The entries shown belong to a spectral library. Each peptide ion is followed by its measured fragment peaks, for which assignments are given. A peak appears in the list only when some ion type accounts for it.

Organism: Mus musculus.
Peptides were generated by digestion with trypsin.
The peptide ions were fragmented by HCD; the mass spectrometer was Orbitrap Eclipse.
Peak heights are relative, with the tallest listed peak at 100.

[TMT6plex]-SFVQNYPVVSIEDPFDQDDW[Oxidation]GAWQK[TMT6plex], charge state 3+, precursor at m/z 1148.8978
120.081	15	Imm-F
136.076	37	Imm-Y
159.092	7	Imm-W
169.133	31	int(PV-CO)
173.128	17	int(SI-CO)
185.092	7	int(DP-CO)
197.128	25	int(PV)
201.123	5	int(SI)
213.087	4	int(DP)
217.133	21	int(PF-CO)
230.170	85	whole tag
233.128	3	int(YP-CO)
243.109	5	int(QN)
244.092	8	int(DQ)
245.128	9	int(PF)
260.103	5	int(W[Oxidation]G)
261.123	3	int(YP)
289.207	7	a1+
296.197	7	int(PVV)
317.202	28	b1+
318.108	4	int(DW[Oxidation])
359.119	4	int(DQD)
360.155	26	int(DPF)
375.129	5	int(DW[Oxidation]G)
376.275	65	y1+
383.228	5	int(PVVS)
436.275	16	a2+
446.260	5	b2-H2O+
464.270	55	b2+
475.182	3	int(DPFD)
486.323	4	y2-H2O+
487.307	12	y2-NH3+
488.214	5	int(PFDQ)
504.334	41	y2+
535.343	16	a3+
563.338	59	b3+
603.241	6	int(PFDQD)
663.402	10	a4+
673.386	5	b4-H2O+
690.413	35	y3+
691.398	56	b4+
718.267	4	int(PFDQDD)
761.450	10	y4+
777.444	15	a5+
788.416	4	b5-NH3+
805.439	100	b5+
818.471	19	y5+
940.507	30	a6+
951.480	5	b6-NH3+
968.502	50	b6+
1020.543	11	y6+
1021.543	13	y6+ M+1
1065.554	5	b7+
1135.574	6	y7+
1164.623	9	b8+
1165.626	9	b8+ M+1
1250.599	4	y8+
1251.598	4	y8+ M+1
1332.717	3	b10-H2O+
1333.711	4	b10-H2O+ M+1
1361.633	3	y9-NH3+
Probability correct: 90%

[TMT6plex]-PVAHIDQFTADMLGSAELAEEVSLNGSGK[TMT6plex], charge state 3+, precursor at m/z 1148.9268
110.071	35	Imm-H
120.081	13	Imm-F
173.092	5	int(TA)
173.128	4	int(SL-CO)
185.128	4	int(LA)
201.087	9	int(AE)
201.123	5	int(SL)
215.139	5	int(EL-CO)
230.170	100	whole tag
243.134	6	int(EL)
244.093	9	int(DQ)
249.123	3	int(FT)
251.150	4	int(HI)
259.092	4	int(EE)
288.119	7	int(TAD)
314.171	5	int(AEL)
317.697	23	b4++
330.129	4	int(AEE)
357.177	3	int(IDQ)
360.155	3	int(DML)
374.239	8	b5++
376.276	31	y1+
398.296	9	a2+
426.291	23	b2+
431.753	44	b6++
433.297	16	y2+
469.333	6	a3+
495.782	49	b7++
497.328	50	b3+
520.329	10	y3+
569.316	21	b8++
577.350	53	y4+
606.392	18	a4+
610.835	30	b9-H2O++
619.840	9	b9++
634.387	58	b4+
646.354	5	b10-H2O++
655.359	4	b10++
691.394	10	y5+
703.867	8	b11-H2O++
704.363	11	b11-NH3++
712.872	85	b11++
719.476	5	a5+
747.471	21	b5+
778.392	8	b12++
804.477	3	y6+
862.497	37	b6+
891.508	7	y7+
962.559	4	a7+
990.557	16	b7+
1109.629	5	a8+
1120.607	4	b8-NH3+
1137.624	9	b8+
1220.656	3	b9-H2O+
1424.734	13	b11+
Probability correct: 99%

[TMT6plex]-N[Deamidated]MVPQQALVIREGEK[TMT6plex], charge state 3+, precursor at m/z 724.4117
230.170	99	whole tag
345.197	100	b1+
354.177	15	int(PQQ)
376.275	37	y1+
425.214	9	int(PQQA)
476.237	31	b2+
538.297	7	int(PQQAL)
547.311	11	a3+
562.339	12	y3+
575.305	46	b3+
637.366	5	int(PQQALV)
673.370	5	y4-H2O+
686.410	3	y10++
691.382	9	y4+
790.454	3	y12-NH3++
798.966	48	y12++
800.417	11	b5+
830.455	10	y5-NH3+
848.499	7	y13++
914.020	23	y14++
928.475	4	b6+
943.540	7	y6-NH3+
960.566	4	y6+
999.514	7	b7+
1042.608	6	y7-NH3+
1059.633	5	y7+
1112.596	5	b8+
1172.717	4	y8+
1226.728	3	y9-NH3+
1243.754	6	y9+
1354.788	3	y10-NH3+
1371.812	5	y10+
1596.922	19	y12+
Probability correct: 99%

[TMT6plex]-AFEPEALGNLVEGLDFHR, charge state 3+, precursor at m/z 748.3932
110.071	11	Imm-H
120.081	6	Imm-F
157.134	4	int(AL-CO)
158.092	3	y1-NH3+
171.113	4	int(LG)
172.072	8	int(GN)
175.119	26	y1+
185.128	4	int(AL)
199.108	5	int(EP-CO)
200.139	4	int(NL-CO)
201.123	3	int(VE-CO)
227.102	14	int(EP)
228.134	2	int(NL)
229.118	3	int(VE)
230.170	33	whole tag
257.139	3	int(FH-CO)
273.212	4	a1+
285.135	7	int(FH)
285.156	10	int(LGN)
295.151	8	y2-NH3+
298.140	7	int(PEA)
301.207	12	b1+
312.178	8	y2+
415.182	2	int(EGLD)
420.281	4	a2+
428.209	3	y7-H2O++
442.219	4	y3-NH3+
448.276	22	b2+
459.246	43	y3+
549.323	13	a3+
557.247	3	y4-NH3+
559.308	3	b3-H2O+
574.273	8	y4+
577.318	100	b3+
674.371	6	b4+
687.356	5	y5+
726.369	2	y6-H2O+
727.352	3	y6-NH3+
744.379	35	y6+
775.419	13	a5+
785.402	4	y14++
803.413	66	b5+
846.455	14	a6+
855.410	11	y7-H2O+
856.438	8	b6-H2O+
873.421	41	y7+
874.449	77	b6+
955.463	3	y8-NH3+
959.539	3	a7+
972.489	35	y8+
987.534	11	b7+
1044.556	13	b8+
1085.572	9	y9+
1130.605	3	a9+
1158.598	17	b9+
1199.617	5	y10+
1239.612	5	y11-NH3+
1256.636	16	y11+
1369.724	2	y12+
Probability correct: 99%

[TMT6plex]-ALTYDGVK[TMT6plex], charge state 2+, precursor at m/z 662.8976
136.076	10	Imm-Y
230.170	100	whole tag
273.212	18	a1+
301.207	29	b1+
376.276	44	y1+
386.296	6	a2+
414.291	17	b2+
475.343	3	y2+
487.344	3	a3+
497.328	2	b3-H2O+
515.339	11	b3+
532.365	25	y3+
647.392	5	y4+
650.406	2	a4+
678.402	3	b4+
793.428	17	b5+
810.454	5	y5+
850.449	7	b6+
911.501	5	y6+
921.522	3	a7+
949.515	3	b7+
1024.586	4	y7+
Probability correct: 99%

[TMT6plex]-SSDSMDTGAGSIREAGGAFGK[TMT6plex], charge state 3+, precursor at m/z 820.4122
120.081	5	Imm-F
230.170	100	whole tag
289.207	6	a1+
317.202	6	b1+
376.239	2	a2+
376.275	27	y1+
404.234	3	b2+
433.297	9	y2+
519.261	21	b3+
580.365	4	y3+
606.293	8	b4+
651.404	2	y4+
708.424	3	y5+
709.340	2	a5+
737.333	4	b5+
765.445	5	y6+
804.438	4	y15++
836.480	5	y7+
852.359	12	b6+
965.524	2	y8+
1010.429	2	b8+
1081.463	2	b9+
1104.598	2	y9-NH3+
1207.504	2	b11-H2O+
1225.516	2	b11+
Probability correct: 99%